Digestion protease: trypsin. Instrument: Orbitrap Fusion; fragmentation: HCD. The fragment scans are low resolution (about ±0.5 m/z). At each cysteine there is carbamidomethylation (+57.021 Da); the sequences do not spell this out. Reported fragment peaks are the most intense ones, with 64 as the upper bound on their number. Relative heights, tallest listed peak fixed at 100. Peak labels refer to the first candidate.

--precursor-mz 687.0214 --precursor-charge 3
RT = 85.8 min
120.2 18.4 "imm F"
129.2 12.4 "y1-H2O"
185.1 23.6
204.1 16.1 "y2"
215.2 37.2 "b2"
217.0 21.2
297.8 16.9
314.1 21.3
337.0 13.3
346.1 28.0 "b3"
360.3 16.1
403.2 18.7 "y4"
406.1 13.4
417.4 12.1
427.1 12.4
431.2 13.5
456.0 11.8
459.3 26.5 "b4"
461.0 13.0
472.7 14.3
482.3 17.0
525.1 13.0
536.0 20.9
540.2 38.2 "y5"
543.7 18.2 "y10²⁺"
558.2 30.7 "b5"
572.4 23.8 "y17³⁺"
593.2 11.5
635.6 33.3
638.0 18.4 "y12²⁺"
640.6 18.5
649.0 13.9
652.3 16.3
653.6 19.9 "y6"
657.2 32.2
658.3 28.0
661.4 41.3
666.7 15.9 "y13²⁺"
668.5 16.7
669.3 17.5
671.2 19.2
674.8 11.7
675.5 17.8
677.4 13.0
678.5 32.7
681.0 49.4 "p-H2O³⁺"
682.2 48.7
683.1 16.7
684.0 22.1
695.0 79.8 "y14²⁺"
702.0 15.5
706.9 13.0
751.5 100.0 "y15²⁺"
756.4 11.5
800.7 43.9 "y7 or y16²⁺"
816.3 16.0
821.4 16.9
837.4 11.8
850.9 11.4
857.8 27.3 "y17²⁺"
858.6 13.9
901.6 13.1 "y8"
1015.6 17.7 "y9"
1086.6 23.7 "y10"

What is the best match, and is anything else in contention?
1) VDMLVIGGGMANTFLHAQGK: secure

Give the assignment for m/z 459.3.
m/z 459.3 is labelled b4, which refers to the first 4 residues (VDML), charge 1+.

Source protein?
Phosphoglycerate kinase (pgk, A9W5A7), residues 214 to 233.